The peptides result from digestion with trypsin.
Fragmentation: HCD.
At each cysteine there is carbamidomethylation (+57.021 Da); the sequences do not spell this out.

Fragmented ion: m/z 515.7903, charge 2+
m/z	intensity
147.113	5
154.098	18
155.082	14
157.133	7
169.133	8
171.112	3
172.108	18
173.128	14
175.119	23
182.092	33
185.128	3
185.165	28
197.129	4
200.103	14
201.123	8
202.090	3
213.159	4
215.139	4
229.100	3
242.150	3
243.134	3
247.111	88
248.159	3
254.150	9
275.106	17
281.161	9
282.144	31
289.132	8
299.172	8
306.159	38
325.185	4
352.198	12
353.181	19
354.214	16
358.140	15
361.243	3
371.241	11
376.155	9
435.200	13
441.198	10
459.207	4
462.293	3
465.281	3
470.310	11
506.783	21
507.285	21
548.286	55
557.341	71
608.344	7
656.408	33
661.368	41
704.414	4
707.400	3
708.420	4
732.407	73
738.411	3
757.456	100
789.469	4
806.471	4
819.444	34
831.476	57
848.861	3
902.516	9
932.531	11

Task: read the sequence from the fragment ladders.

Given a precursor m/z of 515.7903 and a charge of 2+, the neutral mass equals 1029.566 Da.

y ladder, read from the C-terminal end, beginning with water plus a proton (19.018):
y1 175.119: +156.101 = R
y2 306.159: +131.040 = M
y3 435.200: +129.041 = E
y4 548.286: +113.086 = L/I
y5 661.368: +113.082 = L/I
y6 732.407: +71.039 = A
y7 831.476: +99.069 = V
y8 902.516: +71.040 = A
Difference between MH+ and the last y ion: 128.06 = Q

b ladder (N-terminus first), start = proton (1.007):
b2 200.103: +199.096 = a gap that fits A + Q (order open)
b3 299.172: +99.069 = V

Calculated mass 1029.564 Da; matched peptide QAVAILEMR. The ladders do not distinguish L from I.

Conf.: 0.99
Fragment assignments:
m/z 157.133: int. AI-CO
m/z 171.112: int. AV
m/z 172.108: a2+
m/z 175.119: y1+
m/z 182.092: b2-H2O+
m/z 185.128: int. AI
m/z 200.103: b2+
m/z 215.139: int. LE-CO
m/z 242.150: int. AVA
m/z 243.134: int. LE
m/z 281.161: b3-H2O+
m/z 282.144: b3-NH3+
m/z 289.132: y2-NH3+
m/z 299.172: b3+
m/z 306.159: y2+
m/z 352.198: b4-H2O+
m/z 353.181: b4-NH3+
m/z 435.200: y3+
m/z 465.281: b5-H2O+
m/z 506.783: precursor-H2O++
m/z 507.285: precursor-H2O++ 13C
m/z 548.286: y4+
m/z 661.368: y5+
m/z 732.407: y6+
m/z 831.476: y7+
m/z 902.516: y8+